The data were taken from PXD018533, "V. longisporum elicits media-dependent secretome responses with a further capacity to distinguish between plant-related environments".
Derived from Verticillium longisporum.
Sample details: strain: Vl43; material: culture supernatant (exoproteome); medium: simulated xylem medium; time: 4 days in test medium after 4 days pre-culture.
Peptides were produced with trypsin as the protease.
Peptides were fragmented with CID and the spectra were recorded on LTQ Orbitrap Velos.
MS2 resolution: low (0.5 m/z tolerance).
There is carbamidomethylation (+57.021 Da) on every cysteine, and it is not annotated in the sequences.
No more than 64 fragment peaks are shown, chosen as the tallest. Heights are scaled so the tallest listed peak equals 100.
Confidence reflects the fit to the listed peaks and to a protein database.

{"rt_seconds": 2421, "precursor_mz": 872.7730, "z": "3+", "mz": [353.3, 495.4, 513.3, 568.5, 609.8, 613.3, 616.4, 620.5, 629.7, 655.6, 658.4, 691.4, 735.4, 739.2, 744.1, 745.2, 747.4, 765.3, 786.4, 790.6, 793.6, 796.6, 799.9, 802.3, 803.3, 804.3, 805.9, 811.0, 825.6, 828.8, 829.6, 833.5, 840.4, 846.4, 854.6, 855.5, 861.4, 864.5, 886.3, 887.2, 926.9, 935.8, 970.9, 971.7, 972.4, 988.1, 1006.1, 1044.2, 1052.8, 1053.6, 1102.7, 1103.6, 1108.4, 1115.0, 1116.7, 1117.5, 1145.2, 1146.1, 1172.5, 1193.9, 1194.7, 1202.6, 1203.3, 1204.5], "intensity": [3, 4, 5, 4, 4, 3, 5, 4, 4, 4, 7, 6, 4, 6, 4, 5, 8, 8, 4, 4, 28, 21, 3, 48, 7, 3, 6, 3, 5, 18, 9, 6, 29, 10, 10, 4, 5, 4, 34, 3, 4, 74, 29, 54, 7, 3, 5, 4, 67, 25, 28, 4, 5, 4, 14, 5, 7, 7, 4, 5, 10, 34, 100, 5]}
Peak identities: 513.3 [b5], 658.4 [b6-H2O], 691.4 [y13++], 747.4 [b7], 793.6 [y15++], 802.3 [y23+++], 828.8 [y16++], 833.5 [y7], 846.4 [b8], 886.3 [y17++], 935.8 [y18++], 970.9 [y19++], 1052.8 [y20++], 1102.7 [y10], 1103.6 [y10 M+1], 1116.7 [y21++], 1145.2 [y22++], 1202.6 [y23++]
Best match: VLN(+0.98)GQYAVNAGFAAHPTAVTTEEVR
ID confidence: high
Not ruled out: VLNGQ(+0.98)YAVNAGFAAHPTAVTTEEVR [very low]
Modified residues: deamidation on N3
Molecular formula: C115H178N32O38
Matched intensity: 50%
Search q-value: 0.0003
Precursor neutral mass: 2615.297 Da
Stretches of unproven order: V1-L2, G11-F12, A13-H15, P16-A18, V19-R25